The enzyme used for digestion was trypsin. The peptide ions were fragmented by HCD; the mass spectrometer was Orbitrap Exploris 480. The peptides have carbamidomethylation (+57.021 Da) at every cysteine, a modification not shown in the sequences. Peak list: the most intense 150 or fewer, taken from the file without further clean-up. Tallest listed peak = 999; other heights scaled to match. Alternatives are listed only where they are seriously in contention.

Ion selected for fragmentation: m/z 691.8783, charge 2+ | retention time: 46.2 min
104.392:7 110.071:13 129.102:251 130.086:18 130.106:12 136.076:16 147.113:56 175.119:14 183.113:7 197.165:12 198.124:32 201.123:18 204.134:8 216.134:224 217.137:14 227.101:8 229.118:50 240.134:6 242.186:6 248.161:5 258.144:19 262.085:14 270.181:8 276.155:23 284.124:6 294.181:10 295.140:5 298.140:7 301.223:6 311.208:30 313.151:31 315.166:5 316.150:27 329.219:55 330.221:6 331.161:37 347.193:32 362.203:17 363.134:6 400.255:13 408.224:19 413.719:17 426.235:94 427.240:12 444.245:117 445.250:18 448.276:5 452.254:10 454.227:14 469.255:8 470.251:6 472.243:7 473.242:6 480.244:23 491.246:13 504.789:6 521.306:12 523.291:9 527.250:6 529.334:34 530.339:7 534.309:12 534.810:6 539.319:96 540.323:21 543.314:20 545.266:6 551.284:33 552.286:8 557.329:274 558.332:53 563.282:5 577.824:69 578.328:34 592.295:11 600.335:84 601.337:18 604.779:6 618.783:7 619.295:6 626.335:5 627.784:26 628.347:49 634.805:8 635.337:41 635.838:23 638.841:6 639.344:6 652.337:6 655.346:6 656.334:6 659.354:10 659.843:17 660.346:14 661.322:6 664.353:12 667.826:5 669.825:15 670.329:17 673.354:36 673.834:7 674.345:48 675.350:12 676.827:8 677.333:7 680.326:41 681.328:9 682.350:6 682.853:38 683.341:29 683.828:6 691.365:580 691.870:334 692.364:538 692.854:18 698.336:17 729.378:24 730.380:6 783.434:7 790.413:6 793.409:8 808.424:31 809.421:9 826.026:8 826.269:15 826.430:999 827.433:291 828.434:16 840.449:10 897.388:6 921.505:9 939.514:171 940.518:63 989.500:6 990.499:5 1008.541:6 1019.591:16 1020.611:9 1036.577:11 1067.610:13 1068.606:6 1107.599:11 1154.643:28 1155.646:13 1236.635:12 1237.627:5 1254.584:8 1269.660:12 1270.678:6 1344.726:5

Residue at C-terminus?
Lysine, K.

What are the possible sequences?
IDSKIPEGPVAEK
Estimated probability: 0.99

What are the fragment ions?
129.102 [y1-H2O], 130.086 [y1-NH3], 130.106 [y1-H2O isotope], 147.113 [y1], 198.124 [internal SK-H2O], 201.123 [a2], 216.134 [internal SK], 217.137 [internal SK isotope], 227.101 [internal PE], 229.118 [b2], 242.186 [internal KI], 258.144 [y2-H2O], 276.155 [y2], 284.124 [internal PEG], 298.140 [b3-H2O], 311.208 [internal SKI-H2O], 313.151 [internal DSK-H2O], 316.150 [b3], 329.219 [internal SKI], 330.221 [internal SKI isotope], 331.161 [internal DSK], 347.193 [y3], 413.719 [y8++], 426.235 [b4-H2O], 427.240 [b4-H2O isotope], 444.245 [b4], 445.250 [b4 isotope], 469.255 [b9++], 480.244 [internal PEGPV], 529.334 [a5], 530.339 [a5 isotope], 534.309 [y10++], 534.810 [y10++ isotope], 539.319 [b5-H2O], 540.323 [b5-H2O isotope], 543.314 [y5], 551.284 [internal PEGPVA], 552.286 [internal PEGPVA isotope], 557.329 [b5], 558.332 [b5 isotope], 577.824 [y11++], 578.328 [y11++ isotope], 600.335 [y6], 601.337 [y6 isotope], 626.335 [y12-H2O++], 635.337 [y12++], 635.838 [y12++ isotope], 729.378 [y7], 730.380 [y7 isotope], 808.424 [y8-H2O], 809.421 [y8-H2O isotope], 826.430 [y8], 827.433 [y8 isotope], 828.434 [y8 2nd isotope], 840.449 [b8], 921.505 [y9-H2O], 939.514 [y9], 940.518 [y9 isotope], 1067.610 [y10], 1068.606 [y10 isotope], 1107.599 [b11], 1154.643 [y11], 1155.646 [y11 isotope], 1269.660 [y12]

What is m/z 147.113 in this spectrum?
m/z 147.113 is identified as y1, representing the last residue (K), charge 1+.